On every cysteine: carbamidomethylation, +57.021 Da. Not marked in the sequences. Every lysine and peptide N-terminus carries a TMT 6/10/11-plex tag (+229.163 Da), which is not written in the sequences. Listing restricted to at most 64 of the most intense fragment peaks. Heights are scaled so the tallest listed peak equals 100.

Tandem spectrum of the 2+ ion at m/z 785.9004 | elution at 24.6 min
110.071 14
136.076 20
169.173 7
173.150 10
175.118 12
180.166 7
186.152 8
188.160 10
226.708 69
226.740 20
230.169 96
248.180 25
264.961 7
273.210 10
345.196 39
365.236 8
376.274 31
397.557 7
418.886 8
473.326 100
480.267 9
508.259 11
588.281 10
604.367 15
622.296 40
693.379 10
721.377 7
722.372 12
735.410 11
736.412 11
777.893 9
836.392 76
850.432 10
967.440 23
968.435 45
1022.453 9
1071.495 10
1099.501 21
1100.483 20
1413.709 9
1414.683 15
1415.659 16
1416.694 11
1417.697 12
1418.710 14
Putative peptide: DYNVDMMPK (very high)
Modifications: only the fixed ones; Backbone bonds with an ion: 8 of 8; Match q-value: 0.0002
Peak assignments: y1 +K at 376.274; y2 +P at 473.326; y3 +M at 604.367; y4 +M at 735.410; y5 +D at 850.432; b1 +D at 345.196; b2 +Y at 508.259; b3 +N at 622.296; b4 +V at 721.377; b5 +D at 836.392; b6 +M at 967.440; a2 at 480.267; a4 at 693.379; immonium Y at 136.076; cleaved tag at 230.169

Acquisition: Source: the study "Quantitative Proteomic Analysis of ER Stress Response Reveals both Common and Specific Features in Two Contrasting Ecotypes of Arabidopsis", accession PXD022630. The sample material stems from Arabidopsis thaliana. Sample conditions: material: whole seedlings. Protease for the digest: trypsin. Recorded with HCD fragmentation (instrument: Q Exactive).